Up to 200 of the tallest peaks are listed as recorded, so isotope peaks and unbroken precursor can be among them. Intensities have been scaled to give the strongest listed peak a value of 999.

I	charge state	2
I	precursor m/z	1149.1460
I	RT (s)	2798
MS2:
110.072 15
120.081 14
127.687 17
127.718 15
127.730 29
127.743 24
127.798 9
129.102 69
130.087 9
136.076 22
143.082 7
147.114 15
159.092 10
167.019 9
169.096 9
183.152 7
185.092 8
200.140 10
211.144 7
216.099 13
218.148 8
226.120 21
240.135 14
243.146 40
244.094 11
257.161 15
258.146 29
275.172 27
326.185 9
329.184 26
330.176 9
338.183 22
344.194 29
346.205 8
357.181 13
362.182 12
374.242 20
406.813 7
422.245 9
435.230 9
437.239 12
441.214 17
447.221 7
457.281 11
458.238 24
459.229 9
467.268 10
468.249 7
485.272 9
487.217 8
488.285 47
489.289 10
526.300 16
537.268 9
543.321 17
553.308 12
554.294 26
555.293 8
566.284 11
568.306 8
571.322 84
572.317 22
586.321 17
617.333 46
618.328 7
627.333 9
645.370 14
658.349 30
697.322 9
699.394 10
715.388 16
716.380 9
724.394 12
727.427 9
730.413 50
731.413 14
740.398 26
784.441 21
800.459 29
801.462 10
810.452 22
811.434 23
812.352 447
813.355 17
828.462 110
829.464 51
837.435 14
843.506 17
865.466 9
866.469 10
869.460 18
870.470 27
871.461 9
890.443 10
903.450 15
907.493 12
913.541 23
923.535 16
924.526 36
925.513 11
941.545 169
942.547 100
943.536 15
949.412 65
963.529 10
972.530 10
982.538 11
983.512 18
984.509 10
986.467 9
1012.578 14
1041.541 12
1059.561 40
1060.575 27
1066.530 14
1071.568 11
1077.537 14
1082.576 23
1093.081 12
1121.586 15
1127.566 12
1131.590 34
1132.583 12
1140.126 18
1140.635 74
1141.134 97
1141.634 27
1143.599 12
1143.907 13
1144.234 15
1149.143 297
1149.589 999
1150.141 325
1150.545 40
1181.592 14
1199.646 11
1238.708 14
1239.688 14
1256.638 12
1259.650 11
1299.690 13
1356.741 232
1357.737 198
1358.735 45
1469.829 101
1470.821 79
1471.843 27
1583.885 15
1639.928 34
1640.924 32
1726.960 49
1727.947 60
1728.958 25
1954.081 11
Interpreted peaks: 147.114 is y1 +K | 275.172 is y2 +Q | 374.242 is y3 +V | 488.285 is y4 +N | 617.333 is y5 +E | 730.413 is y6 +L | 843.506 is y7 +I | 972.530 is y8 +E | 1059.561 is y9 +S | 1356.741 is y12 +PTV | 1469.829 is y13 +L | 1639.928 is y15 +GI | 1726.960 is y16 +S | 1954.081 is y18 +NI | 243.146 is b2 +NK | 344.194 is b3 +T | 458.238 is b4 +N | 571.322 is b5 +I | 658.349 is b6 +S | 828.462 is b8 +GI | 941.545 is b9 +L | 1238.708 is b12 +PTV | 784.441 is b15++ +SEI | 129.102 is y1-H2O | 130.087 is y1-NH3 | 257.161 is y2-H2O | 258.146 is y2-NH3 | 226.120 is b2-NH3 | 326.185 is b3-H2O | 441.214 is b4-NH3 | 553.308 is b5-H2O | 554.294 is b5-NH3 | 810.452 is b8-H2O | 811.434 is b8-NH3 | 923.535 is b9-H2O | 924.526 is b9-NH3 | 1140.635 is prec-NH3++ | 1149.143 is prec++ | 211.144 is int LP | 216.099 is int TN | 244.094 is int EN | 329.184 is int TNI | 457.281 is int KTNI | 627.333 is int PTVSEI | 489.289 is y4 M+1 | 555.293 is b5-NH3 M+1 | 731.413 is y6 M+1 | 829.464 is b8 M+1 | 942.547 is b9 M+1 | 1141.134 is prec-NH3++ M+1 | 1141.634 is prec-NH3++ M+2 | 1357.737 is y12 M+1 | 1358.735 is y12 M+2 | 1470.821 is y13 M+1 | 1640.924 is y15 M+1
ID: NKTNISGILPTVSEILENVQK (99%)
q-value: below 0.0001 | Organism: Methanococcus maripaludis | Neutral mass: 2296.277 Da | Order not fixed by the main ion series: N1-K2, G7-I8, P10-V12

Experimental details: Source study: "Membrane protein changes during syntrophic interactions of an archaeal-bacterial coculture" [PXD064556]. The study covers Nitratidesulfovibrio vulgaris str. Hildenborough and Methanococcus maripaludis S2. The sample: treatment: monoculture; material: whole cells; medium: CCMA medium, anaerobic, 37 °C; time: stationary phase. Enzymatic digestion was performed using trypsin. Setup: Orbitrap Exploris 480, HCD.